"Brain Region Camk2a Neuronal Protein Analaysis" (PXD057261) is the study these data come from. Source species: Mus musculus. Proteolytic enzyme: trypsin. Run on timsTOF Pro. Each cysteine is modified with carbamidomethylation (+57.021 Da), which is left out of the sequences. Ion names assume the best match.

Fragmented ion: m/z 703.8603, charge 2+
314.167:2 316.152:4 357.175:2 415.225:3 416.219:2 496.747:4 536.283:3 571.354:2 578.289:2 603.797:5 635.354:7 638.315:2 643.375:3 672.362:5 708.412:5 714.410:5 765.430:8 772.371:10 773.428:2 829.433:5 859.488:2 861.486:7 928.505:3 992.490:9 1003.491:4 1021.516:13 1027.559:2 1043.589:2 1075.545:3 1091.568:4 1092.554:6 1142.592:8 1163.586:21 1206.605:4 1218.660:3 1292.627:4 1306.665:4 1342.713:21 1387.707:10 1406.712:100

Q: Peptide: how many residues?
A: A total of 12 residues.

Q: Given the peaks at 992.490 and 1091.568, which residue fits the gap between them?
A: The spacing comes out at 99.078. That corresponds to valine (V), residue mass 99.068.

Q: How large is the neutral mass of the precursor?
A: Applying (m/z − 1.00728) × 2 yields 1405.706 Da.

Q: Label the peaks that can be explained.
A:
536.283 → y4
635.354 → y5
829.433 → y7
992.490 → y8
496.747 → y8²⁺
1091.568 → y9
1206.605 → y10
603.797 → y10²⁺
316.152 → b3
415.225 → b4
578.289 → b5
772.371 → b7
571.354 → y5-CH4SO
708.412 → y6-CH4SO
928.505 → y8-CH4SO
1142.592 → y10-CH4SO
1406.712 → precursor

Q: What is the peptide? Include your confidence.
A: TVDVYGHVTLM[Oxidation]R (confidence 99%)

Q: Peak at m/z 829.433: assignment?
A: The ion at m/z 829.433 is y7, corresponding to the last 7 residues (GHVTLMR), charge 1+.

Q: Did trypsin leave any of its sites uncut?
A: No site was missed.

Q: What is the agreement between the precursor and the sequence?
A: Taking 703.8585 as the calculated m/z, the error equals +2.6 ppm.